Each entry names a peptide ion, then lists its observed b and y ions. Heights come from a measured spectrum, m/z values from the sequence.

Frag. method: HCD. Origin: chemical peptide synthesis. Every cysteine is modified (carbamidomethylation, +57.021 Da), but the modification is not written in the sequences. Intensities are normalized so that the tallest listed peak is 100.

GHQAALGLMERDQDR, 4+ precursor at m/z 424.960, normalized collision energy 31
175.12 ... 26.9 y1
195.09 ... 9.6 b2
323.15 ... 11.1 b3
345.17 ... 5.2 y5(2+)
394.18 ... 24.9 b4
409.69 ... 11.5 y6(2+)
418.20 ... 11.0 y3
465.22 ... 36.0 b5
475.21 ... 54.4 y7(2+)
531.75 ... 15.9 y8(2+)
560.26 ... 100.0 y9(2+)
578.30 ... 11.5 b6
616.81 ... 17.0 y10(2+)
635.33 ... 7.1 b7

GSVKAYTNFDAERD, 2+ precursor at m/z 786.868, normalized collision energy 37
145.06 ... 4.5 b2
244.13 ... 3.1 b3
290.15 ... 17.3 y2
372.22 ... 3.7 b4
419.19 ... 4.7 y3
443.26 ... 29.7 b5
490.23 ... 68.1 y4
605.25 ... 13.2 y5
606.32 ... 3.6 b6
665.31 ... 12.3 y11(2+)
752.32 ... 15.3 y6
866.36 ... 24.3 y7
967.41 ... 52.6 y8
1130.47 ... 77.4 y9
1201.51 ... 100.0 y10
1329.61 ... 20.4 y11

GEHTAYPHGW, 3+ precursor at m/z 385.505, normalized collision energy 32
205.10 ... 65.4 y1
248.62 ... 4.2 y4(2+)
262.12 ... 12.9 y2
324.13 ... 47.3 b3
330.15 ... 4.3 y5(2+)
399.18 ... 91.7 y3
425.18 ... 48.0 b4
496.22 ... 100.0 b5
496.23 ... 100.0 y4
659.28 ... 11.1 b6
659.29 ... 11.1 y5

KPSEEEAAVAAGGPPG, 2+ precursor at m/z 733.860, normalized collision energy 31
173.09 ... 19.3 y2
226.15 ... 1.0 b2
270.14 ... 100.0 y3
313.19 ... 0.5 b3
327.17 ... 8.7 y4
384.19 ... 4.8 y5
421.70 ... 1.0 b8(2+)
442.23 ... 0.7 b4
455.22 ... 4.2 y6
471.23 ... 2.9 b9(2+)
506.75 ... 4.7 b10(2+)
526.26 ... 5.4 y7
542.27 ... 1.8 b11(2+)
570.78 ... 1.9 b12(2+)
571.27 ... 1.8 b5
599.29 ... 1.4 b13(2+)
625.33 ... 1.2 y8
647.82 ... 0.6 b14(2+)
700.31 ... 1.2 b6
767.40 ... 0.1 y10
771.35 ... 2.5 b7
842.39 ... 6.0 b8
896.45 ... 0.3 y11
941.46 ... 10.5 b9
1012.49 ... 6.3 b10
1083.53 ... 6.3 b11
1140.55 ... 5.1 b12
1197.57 ... 31.1 b13
1294.63 ... 2.1 b14

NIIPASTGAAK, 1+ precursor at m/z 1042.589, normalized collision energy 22
228.13 ... 3.3 b2
341.22 ... 4.2 b3
346.21 ... 4.8 y4
447.26 ... 6.3 y5
534.29 ... 9.1 y6
697.39 ... 3.0 b7
702.38 ... 100.0 y8
754.41 ... 2.8 b8
815.46 ... 11.4 y9
825.45 ... 10.8 b9
896.48 ... 13.6 b10
928.55 ... 2.1 y10

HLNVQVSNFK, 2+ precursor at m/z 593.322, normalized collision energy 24
147.11 ... 16.7 y1
251.15 ... 60.8 b2
294.18 ... 10.0 y2
346.20 ... 3.3 b6(2+)
365.19 ... 4.4 b3
408.22 ... 4.8 y3
464.26 ... 8.0 b4
495.26 ... 12.5 y4
520.27 ... 6.8 b9(2+)
592.32 ... 8.6 b5
594.32 ... 7.4 y5
691.39 ... 12.1 b6
722.38 ... 14.9 y6
778.42 ... 7.5 b7
821.45 ... 13.5 y7
892.46 ... 10.9 b8
935.49 ... 100.0 y8
1039.53 ... 11.0 b9
1048.58 ... 32.9 y9

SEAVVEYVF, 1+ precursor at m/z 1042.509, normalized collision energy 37
166.09 ... 1.9 y1
217.08 ... 52.7 b2
265.15 ... 2.5 y2
288.12 ... 100.0 b3
387.19 ... 32.1 b4
486.26 ... 6.5 b5
615.30 ... 2.0 b6

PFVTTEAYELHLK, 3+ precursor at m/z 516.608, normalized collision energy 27
147.11 ... 19.7 y1
245.13 ... 35.7 b2
255.67 ... 4.1 y4(2+)
260.20 ... 19.8 y2
320.19 ... 6.5 y5(2+)
344.20 ... 27.1 b3
397.26 ... 20.9 y3
401.73 ... 44.8 y6(2+)
437.25 ... 26.2 y7(2+)
445.24 ... 16.2 b4
510.34 ... 47.8 y4
546.29 ... 12.0 b5
552.29 ... 15.8 y9(2+)
602.81 ... 23.5 y10(2+)
639.38 ... 100.0 y5
644.81 ... 7.9 b11(2+)
652.35 ... 34.3 y11(2+)
675.33 ... 43.2 b6
725.88 ... 34.1 y12(2+)
746.37 ... 33.2 b7
802.45 ... 70.0 y6
873.48 ... 35.5 y7
909.44 ... 4.9 b8
1002.53 ... 9.5 y8
1103.57 ... 3.8 y9
1204.62 ... 6.0 y10

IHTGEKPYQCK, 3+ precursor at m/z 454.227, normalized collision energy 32
147.11 ... 10.1 y1
251.15 ... 73.3 b2
307.14 ... 25.1 y2
348.16 ... 52.5 y5(2+)
352.20 ... 8.8 b3
409.22 ... 3.3 b4
412.21 ... 8.4 y6(2+)
435.20 ... 12.1 y3
476.73 ... 3.1 y7(2+)
505.24 ... 21.2 y8(2+)
538.26 ... 10.1 b5
555.77 ... 100.0 y9(2+)
598.27 ... 23.9 y4
607.78 ... 3.3 b10(2+)
624.30 ... 22.7 y10(2+)
666.36 ... 2.4 b6
695.32 ... 76.1 y5
823.41 ... 7.5 y6
952.46 ... 2.0 y7
1009.48 ... 5.2 y8
1110.52 ... 1.4 y9

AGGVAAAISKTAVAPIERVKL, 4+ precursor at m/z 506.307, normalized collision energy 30
129.07 ... 34.1 b2
132.10 ... 12.5 y1
186.09 ... 27.0 b3
258.19 ... 1.0 y4(2+)
260.20 ... 5.8 y2
285.16 ... 23.1 b4
322.71 ... 0.8 y5(2+)
356.19 ... 11.4 b5
359.27 ... 0.5 y3
427.23 ... 9.2 b6
427.78 ... 100.0 y7(2+)
463.30 ... 28.0 y8(2+)
471.29 ... 9.5 y13(3+)
498.27 ... 2.6 b7
499.79 ... 0.8 b12(2+)
508.99 ... 4.6 y14(3+)
512.83 ... 3.2 y9(2+)
515.37 ... 5.0 y4
532.67 ... 12.1 y15(3+)
548.35 ... 2.2 y10(2+)
555.32 ... 0.9 b18(3+)
556.35 ... 19.3 y16(3+)
580.02 ... 49.4 y17(3+)
598.87 ... 8.2 y11(2+)
611.35 ... 0.7 b8
613.05 ... 3.2 y18(3+)
632.05 ... 5.8 y19(3+)
644.41 ... 16.2 y5
651.06 ... 8.3 y20(3+)
662.92 ... 7.1 y12(2+)
706.44 ... 22.0 y13(2+)
757.49 ... 12.4 y6
762.98 ... 15.6 y14(2+)
798.50 ... 26.0 y15(2+)
834.01 ... 17.1 y16(2+)
854.55 ... 79.9 y7
869.53 ... 19.5 y17(2+)
925.58 ... 19.0 y8
927.53 ... 6.5 b11
998.56 ... 1.0 b12
1024.65 ... 5.6 y9
1095.69 ... 3.4 y10
1097.63 ... 2.5 b13
1196.74 ... 5.3 y11